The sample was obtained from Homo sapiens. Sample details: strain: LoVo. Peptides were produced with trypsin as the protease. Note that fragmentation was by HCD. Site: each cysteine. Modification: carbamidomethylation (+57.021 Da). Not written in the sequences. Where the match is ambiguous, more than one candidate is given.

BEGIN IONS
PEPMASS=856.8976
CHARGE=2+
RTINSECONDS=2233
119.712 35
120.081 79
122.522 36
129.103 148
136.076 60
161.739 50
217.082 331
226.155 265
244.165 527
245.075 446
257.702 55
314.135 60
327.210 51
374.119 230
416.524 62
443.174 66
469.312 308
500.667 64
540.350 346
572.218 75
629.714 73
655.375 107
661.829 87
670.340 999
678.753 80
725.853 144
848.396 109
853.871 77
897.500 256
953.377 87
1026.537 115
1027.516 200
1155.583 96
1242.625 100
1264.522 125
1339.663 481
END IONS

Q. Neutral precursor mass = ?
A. Neutral mass = 2 × (m/z − 1.00728) = 1711.781 Da.

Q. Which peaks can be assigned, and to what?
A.
ion	m/z
y2	244.165
y4	469.312
y5	540.350
y6	655.375
y8	897.500
y9	1026.537
y10	1155.583
y11	1242.625
y12	1339.663
y12++	670.340
b2	245.075
b3	374.119
y1-H2O	129.103
y2-H2O	226.155
y12-NH3++	661.829
y13-H2O++	725.853
a2	217.082
int. EPS	314.135
int. EEPS	443.174
int. PSEEE	572.218

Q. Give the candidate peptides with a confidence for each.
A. N[Deamidated]EEPSEEEIDAPKPK
Estimated confidence: high, 99%